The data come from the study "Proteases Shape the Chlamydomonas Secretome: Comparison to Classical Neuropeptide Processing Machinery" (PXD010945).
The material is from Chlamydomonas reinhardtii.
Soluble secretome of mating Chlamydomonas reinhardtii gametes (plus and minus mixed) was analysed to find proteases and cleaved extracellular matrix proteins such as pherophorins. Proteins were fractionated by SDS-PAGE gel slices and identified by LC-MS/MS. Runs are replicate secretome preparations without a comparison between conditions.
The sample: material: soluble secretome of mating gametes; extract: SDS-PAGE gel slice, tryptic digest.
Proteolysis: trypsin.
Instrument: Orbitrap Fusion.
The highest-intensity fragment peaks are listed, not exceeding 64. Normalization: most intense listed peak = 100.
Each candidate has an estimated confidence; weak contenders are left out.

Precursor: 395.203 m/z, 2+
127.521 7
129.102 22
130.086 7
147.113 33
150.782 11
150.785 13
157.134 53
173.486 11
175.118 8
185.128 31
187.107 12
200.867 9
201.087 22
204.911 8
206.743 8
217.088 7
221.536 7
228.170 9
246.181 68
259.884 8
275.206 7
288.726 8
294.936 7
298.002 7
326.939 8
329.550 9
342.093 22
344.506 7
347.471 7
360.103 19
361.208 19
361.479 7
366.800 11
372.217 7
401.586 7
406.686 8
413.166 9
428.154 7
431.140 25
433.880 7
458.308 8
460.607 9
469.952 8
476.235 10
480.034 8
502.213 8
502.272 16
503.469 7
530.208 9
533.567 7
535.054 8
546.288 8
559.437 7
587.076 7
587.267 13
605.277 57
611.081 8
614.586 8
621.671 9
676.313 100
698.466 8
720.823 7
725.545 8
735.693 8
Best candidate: LAEDDVK (very strong, 99%)
Modified residues: none
Formula: C33H56N8O14
Cleavages seen: 6 of 6
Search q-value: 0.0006
From protein: adenylate kinase (CHLRE_12g494850v5, A8JDN2)
Residues: 106-112
Neutral mass: 788.391 Da
Assigned peaks: 676.313 [y6] | 246.181 [y2] | 605.277 [y5] | 157.134 [a2] | 147.113 [y1] | 185.128 [b2] | 431.140 [int(AEDD)] | 342.093 [int(EDD-H2O)] | 129.102 [y1-H2O] | 201.087 [int(AE)] | 360.103 [int(EDD)] | 361.208 [y3] | 587.267 [y5-H2O] | 476.235 [y4] | 228.170 [y2-H2O] | 130.086 [y1-NH3]